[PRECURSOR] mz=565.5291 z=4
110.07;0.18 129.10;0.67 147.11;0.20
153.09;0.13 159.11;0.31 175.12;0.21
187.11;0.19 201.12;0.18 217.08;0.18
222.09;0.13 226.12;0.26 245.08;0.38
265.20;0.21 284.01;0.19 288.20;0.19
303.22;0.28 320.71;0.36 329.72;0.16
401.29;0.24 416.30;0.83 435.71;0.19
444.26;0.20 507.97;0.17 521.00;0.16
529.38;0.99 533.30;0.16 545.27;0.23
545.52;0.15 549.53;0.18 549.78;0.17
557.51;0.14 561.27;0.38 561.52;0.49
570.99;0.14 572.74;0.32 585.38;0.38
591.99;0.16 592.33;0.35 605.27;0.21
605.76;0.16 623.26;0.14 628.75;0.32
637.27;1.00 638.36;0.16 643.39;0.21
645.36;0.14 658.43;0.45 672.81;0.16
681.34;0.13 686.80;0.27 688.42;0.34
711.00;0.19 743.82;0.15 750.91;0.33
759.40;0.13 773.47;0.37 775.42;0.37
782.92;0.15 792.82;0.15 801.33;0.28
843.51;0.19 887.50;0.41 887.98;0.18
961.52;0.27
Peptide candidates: {"KDELM[+15.9949]QHMDEVNDELIRK": "fairly high", "KDELMQHM[+15.9949]DEVNDELIRK": "very low"}
Modified residues: oxidation on M5
Formula: C93H155N27O34S2
Precursor mass error: +8.9 ppm
Intensity explained: 59%
Bond coverage: 11 of 17
Protein match: Epidermal growth factor receptor kinase substrate 8-like protein 2 (EPS8L2, Q9H6S3)
Protein positions: 583-600
Species: Homo sapiens
Measured neutral mass: 2258.087 Da
Order not shown by the fragments: D2-H7, M8-D9
Assigned peaks under the best match: 637.27 b_10++; 529.38 y_4; 416.30 y_3; 129.10 y_1-H2O; 561.52 parent-NH3++++ isotope; 658.43 y_5; 887.50 y_7; 245.08 internal-DE; 561.27 parent-NH3++++; 773.47 y_6; 320.71 y_5-H2O++; 628.75 b_10-NH3++; 572.74 b_9++; 801.33 b_13++; 303.22 y_2; 686.80 b_11++; 226.12 b_2-H2O; 265.20 y_4++; 444.26 y_7++; 147.11 y_1; 711.00 y_17+++; 110.07 immonium H; 217.08 internal-DE-CO; 549.53 parent-CH4SO++++; 549.78 parent-CH4SO++++ isotope; 329.72 y_5++; 792.82 b_13-NH3++; 743.82 b_12++; 681.34 y_11++

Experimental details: Sample species: Homo sapiens. Fragment ions were generated by HCD.